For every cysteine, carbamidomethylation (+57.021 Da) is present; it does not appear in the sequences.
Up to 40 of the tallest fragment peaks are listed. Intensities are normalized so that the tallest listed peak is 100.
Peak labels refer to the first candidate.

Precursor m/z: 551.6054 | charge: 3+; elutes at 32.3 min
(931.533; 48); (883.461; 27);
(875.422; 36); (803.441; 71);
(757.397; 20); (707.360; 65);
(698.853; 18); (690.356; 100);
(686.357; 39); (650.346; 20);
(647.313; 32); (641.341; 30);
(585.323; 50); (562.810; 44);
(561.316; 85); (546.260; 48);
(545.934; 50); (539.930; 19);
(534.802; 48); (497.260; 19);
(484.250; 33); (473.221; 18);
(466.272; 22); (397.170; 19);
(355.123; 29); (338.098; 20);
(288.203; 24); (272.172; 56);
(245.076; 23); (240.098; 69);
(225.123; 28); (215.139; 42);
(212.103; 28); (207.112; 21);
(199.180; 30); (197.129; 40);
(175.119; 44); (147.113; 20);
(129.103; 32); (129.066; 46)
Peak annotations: 175.119 y(1), 212.103 a(2), 240.098 b(2), 245.076 DE internal, 288.203 y(2), 338.098 b(3)-NH3, 355.123 b(3), 466.272 y(7)^2, 473.221 b(8)-H2O^2, 534.802 y(8)^2, 545.934 prec-NH3^3, 561.316 y(4), 585.323 y(9)^2, 690.356 y(5), 698.853 y(11)-NH3^2, 707.360 y(11)^2, 803.441 y(6), 931.533 y(7)
Peptide: (-17.03)-QQDETHKLESWLR
Est. probability: 0.99
Molecular formula: C72H109N21O24 | Monoisotopic mass: 1651.7954 Da | Precursor error: -0.6 ppm | Matched intensity: 54% | Backbone bonds with an ion: 10 of 12 | Source protein: Testis-expressed protein 10 (TEX10, Q9NXF1) | Protein positions: 372-384 | Neutral mass: 1651.794 Da | Order not shown by the fragments: Q1-Q2, S10-W11

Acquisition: Derived from Homo sapiens. The sample: run type: fraction series; strain: MHCC97H; material: cells; health: hepatocellular carcinoma; method: Q Exactive, data-dependent LC-MS/MS; fraction: fraction 5. Dissociation method: HCD.